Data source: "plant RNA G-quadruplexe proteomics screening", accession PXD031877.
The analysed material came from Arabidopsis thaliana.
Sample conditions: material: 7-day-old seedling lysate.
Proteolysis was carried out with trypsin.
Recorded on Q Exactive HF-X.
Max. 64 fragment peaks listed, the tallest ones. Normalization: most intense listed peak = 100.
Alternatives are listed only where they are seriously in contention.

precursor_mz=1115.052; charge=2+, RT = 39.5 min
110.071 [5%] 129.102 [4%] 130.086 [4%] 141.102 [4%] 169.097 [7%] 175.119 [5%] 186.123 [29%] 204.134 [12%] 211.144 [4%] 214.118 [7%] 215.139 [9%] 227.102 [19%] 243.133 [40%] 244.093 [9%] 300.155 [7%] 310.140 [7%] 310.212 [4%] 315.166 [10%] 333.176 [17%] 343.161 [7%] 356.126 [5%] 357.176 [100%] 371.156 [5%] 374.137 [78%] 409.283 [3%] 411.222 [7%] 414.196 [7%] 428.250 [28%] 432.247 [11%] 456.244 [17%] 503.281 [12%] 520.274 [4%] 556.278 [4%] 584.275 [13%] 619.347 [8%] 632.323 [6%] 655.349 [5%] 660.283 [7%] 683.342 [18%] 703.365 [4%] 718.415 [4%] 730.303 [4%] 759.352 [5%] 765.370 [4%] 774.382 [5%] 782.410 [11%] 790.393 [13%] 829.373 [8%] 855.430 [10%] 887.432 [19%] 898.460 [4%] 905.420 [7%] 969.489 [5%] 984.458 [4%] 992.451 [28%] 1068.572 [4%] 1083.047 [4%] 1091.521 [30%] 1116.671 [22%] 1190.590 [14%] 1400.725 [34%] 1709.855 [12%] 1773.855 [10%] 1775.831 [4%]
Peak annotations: 333.176 is y2, 432.247 is y3, 503.281 is y4, 632.323 is y5, 703.365 is y6, 790.393 is y7, 905.420 is y8, 992.451 is y9, 1091.521 is y10, 1190.590 is y11, 1400.725 is y13, 774.382 is y14++, 1773.855 is y16, 887.432 is y16++, 243.133 is b2, 357.176 is b3, 456.244 is b4, 829.373 is b7, 129.102 is y1-H2O, 130.086 is y1-NH3, 315.166 is y2-H2O, 1709.855 is y16-CH4SO, 855.430 is y16-CH4SO++, 215.139 is a2, 428.250 is a4, 1083.047 is p-CH4SO++, 186.123 is internal NV-CO, 211.144 is internal PL, 214.118 is internal NV, 227.102 is internal PE, 244.093 is internal EN, 300.155 is internal EAV, 310.212 is internal PLV, 343.161 is internal ENV, 356.126 is internal PEM(+15.99)-H2O, 374.137 is internal PEM(+15.99), 409.283 is internal PLVV, 584.275 is internal PEM(+15.99)PL, 683.342 is internal PEM(+15.99)PLV
Possible identities:
- IENVPEM(+15.99)PLVVSDSAEAVE(+57.02)K	about even
- IENVPEM(+15.99)PLVVSDSAEAVEK(+57.02)	less likely
Neutral mass: 2228.089 Da